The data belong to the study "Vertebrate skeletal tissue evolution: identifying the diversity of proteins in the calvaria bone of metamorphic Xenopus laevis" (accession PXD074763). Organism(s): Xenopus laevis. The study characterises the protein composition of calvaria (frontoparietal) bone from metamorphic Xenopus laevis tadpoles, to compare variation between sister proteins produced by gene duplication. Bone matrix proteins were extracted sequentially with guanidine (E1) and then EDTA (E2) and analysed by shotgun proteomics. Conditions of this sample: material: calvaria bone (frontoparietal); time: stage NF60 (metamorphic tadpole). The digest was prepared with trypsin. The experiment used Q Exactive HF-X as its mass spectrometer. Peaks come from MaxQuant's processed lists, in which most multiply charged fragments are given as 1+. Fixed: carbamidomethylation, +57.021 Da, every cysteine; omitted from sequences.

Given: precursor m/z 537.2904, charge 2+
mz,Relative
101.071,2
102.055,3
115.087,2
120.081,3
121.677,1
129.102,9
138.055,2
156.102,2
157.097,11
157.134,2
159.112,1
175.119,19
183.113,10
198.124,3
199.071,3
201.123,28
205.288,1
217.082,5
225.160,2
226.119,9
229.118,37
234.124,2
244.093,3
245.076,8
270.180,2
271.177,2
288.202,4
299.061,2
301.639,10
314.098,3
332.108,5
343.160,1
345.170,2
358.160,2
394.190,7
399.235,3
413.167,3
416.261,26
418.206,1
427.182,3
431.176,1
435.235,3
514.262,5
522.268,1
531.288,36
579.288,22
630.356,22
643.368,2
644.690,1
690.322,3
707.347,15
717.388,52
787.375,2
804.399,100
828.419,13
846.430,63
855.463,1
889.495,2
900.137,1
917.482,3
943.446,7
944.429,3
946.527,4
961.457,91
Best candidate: GVLPQGSPYR [near certain]
Modifications: none
Molecular formula: C48H76N14O14
Error: -0.3 ppm
Bonds covered: 7 of 9
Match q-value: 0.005
Protein: T-kininogen 1 isoform X1 (kng1.S, A0A8J1KTU5)
Protein positions: 427-436
Assigned peaks: y7 (804.399) | y5 (579.288) | y1 (175.119) | y6 (707.347) | b2 (157.097) | a2 (129.102) | y7-NH3++ (394.190) | y8 (917.482) | y3 (435.235) | y6-NH3 (690.322) | y7-NH3 (787.375) | y6-H2O++ (345.170) | b3 (270.180) | immonium Q (101.071) | y4 (522.268) | y3-NH3 (418.206)